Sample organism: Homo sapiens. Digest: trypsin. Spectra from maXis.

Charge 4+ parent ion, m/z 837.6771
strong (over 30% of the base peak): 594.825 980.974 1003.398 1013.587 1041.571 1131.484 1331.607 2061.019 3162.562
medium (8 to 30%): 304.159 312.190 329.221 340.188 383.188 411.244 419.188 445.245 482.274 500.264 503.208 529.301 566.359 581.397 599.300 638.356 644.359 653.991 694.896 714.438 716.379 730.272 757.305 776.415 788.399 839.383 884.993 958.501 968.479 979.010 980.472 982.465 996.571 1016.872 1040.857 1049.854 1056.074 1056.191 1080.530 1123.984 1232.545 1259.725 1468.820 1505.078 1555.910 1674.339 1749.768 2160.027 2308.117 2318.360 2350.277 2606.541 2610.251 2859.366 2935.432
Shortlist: {"ALDLSLKYHFVTPLTSMVVTKPEDNEDER": "90%"}
Chemical formula: C148H235N37O49S
Calculated mass: 3346.6755 Da
Explained intensity: 51%
Bond coverage: 13 of 28
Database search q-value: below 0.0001
Protein match: Inter-alpha-trypsin inhibitor heavy chain H3 (ITIH3, Q06033)
Residues: 585-613
Species: Homo sapiens
Order taken from the database: A1-L4, L6-H9, P13-L14, T15-V18, P22-E26, E28-R29
Peak identities: y2 (304.159), int TPL (312.190), int SLK (329.221), y3 (419.188), int FVTP (445.245), b5 (500.264), b10(2+) (594.825), b11(2+) (644.359), y17(3+) (653.991), b12(2+) (694.896), b16-H2O(2+) (884.993), y17(2+) (980.472), y17(2+) M+1 (980.974), y8 (1003.398), b9 (1041.571), y19(2+) (1080.530), y9 (1131.484), y10 (1232.545), y11 (1331.607), prec(2+) (1674.339), y15 (1749.768), y18 (2061.019), y19 (2160.027), y25 (2935.432)